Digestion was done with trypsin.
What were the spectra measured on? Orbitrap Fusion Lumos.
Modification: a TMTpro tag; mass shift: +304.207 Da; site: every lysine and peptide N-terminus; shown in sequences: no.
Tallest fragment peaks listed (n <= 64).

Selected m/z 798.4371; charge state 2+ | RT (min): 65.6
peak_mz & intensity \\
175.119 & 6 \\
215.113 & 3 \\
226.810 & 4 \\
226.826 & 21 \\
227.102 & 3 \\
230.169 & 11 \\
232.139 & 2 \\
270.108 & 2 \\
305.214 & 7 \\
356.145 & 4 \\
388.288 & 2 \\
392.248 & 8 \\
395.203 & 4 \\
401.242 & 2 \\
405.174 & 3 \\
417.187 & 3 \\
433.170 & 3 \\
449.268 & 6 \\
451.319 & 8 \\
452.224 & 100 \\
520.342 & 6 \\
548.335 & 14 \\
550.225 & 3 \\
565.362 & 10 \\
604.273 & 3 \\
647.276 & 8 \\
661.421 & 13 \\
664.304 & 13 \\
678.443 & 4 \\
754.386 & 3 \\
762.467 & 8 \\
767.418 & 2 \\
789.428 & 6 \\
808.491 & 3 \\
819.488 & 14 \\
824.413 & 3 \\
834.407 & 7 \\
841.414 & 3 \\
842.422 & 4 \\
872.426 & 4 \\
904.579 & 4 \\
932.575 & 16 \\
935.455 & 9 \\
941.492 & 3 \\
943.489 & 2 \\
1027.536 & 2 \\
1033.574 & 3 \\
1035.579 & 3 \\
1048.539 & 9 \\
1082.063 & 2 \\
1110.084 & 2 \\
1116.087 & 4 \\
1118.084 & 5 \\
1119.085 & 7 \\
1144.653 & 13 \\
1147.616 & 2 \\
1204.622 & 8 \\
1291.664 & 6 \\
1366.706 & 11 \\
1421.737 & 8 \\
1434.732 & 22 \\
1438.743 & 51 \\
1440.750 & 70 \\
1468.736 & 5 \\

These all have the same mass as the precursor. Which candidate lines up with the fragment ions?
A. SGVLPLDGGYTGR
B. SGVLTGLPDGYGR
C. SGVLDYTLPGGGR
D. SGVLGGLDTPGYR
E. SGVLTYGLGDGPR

Candidate B.

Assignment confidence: almost certain
Peak assignments:
175.119 y1
232.139 y2
395.203 y3
452.224 y4
664.304 y6
834.407 y8
935.455 y9
1048.539 y10
1147.616 y11
1204.622 y12
392.248 b1
449.268 b2
548.335 b3
661.421 b4
762.467 b5
819.488 b6
932.575 b7
1144.653 b9
215.113 y2-17
550.225 y5-17
647.276 y6-17
520.342 a3
904.579 a7
789.428 precursor-18^2+
270.108 internal PDG
433.170 internal PDGY
305.214 tag ion